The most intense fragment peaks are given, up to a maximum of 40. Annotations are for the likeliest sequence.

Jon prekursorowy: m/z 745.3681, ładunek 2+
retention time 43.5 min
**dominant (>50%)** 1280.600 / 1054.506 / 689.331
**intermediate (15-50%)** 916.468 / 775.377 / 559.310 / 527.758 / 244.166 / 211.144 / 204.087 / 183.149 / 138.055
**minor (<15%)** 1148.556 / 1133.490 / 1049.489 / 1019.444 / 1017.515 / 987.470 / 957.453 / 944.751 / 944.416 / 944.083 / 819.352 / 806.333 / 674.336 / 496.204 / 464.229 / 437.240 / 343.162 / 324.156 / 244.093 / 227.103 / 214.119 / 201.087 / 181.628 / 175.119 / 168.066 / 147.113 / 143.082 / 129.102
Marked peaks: 175.119 = y(1)+; 916.468 = y(8)+; 1017.515 = y(9)+; 1148.556 = y(10)+; 957.453 = b(10)+
Assignment: AVGNMTPSAQMVQR 0.90
Molecular formula: C60H104N20O20S2
Monoisotopic mass: 1488.7177 Da
Precursor error: +2.6 ppm
Intensity explained: 11%
Backbone bonds with an ion: 5 of 13
Observed mass: 1488.722 Da
Residues whose order the peaks leave open: A1-N4, P7-Q10, M11-Q13
Probable second peptide in the scan: ENINDEPVDMSAR (2+, m/z 745.34): 244.093 = b(2)+; 464.229 = y(4)+; 775.377 = y(7)+; 1019.444 = y(9)+; 1133.490 = y(10)+

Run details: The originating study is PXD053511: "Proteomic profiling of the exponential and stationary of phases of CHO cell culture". Origin (species): Cricetulus griseus. Sample conditions: strain: CHO-K1GS (non-antibody producing); material: cell pellet; medium: CD FortiCHO with 4 mM L-glutamine; treatment: cycloheximide before harvest; dose: 100 µg/ml for 5 min; time: 96 h (exponential phase). Cleavage enzyme: trypsin. Instrument and fragmentation method: Orbitrap Eclipse, HCD.